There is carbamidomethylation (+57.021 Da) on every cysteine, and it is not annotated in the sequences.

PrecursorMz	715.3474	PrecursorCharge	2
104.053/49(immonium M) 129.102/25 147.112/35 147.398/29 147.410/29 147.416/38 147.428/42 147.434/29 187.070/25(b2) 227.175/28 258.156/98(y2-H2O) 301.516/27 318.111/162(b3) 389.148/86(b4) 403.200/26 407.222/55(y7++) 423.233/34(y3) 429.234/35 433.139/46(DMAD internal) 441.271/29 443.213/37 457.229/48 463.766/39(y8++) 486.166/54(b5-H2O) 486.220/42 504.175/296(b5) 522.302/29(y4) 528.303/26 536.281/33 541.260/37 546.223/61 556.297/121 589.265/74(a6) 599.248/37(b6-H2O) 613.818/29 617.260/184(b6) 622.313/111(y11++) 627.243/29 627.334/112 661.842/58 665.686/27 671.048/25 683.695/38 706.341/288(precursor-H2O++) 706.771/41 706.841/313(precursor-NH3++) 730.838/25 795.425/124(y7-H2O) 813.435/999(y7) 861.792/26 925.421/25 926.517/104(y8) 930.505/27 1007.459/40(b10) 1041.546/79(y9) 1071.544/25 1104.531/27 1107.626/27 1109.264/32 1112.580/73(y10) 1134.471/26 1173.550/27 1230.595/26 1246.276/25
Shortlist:
#1 ADMADIPGHVFTR	0.99
Theoretical neutral mass: 1428.6820 Da | Measured neutral mass: 1428.680 Da

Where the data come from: Conditions of this sample: run type: standard. Acquired with HCD fragmentation. No biological sample was used; the peptides were synthesised.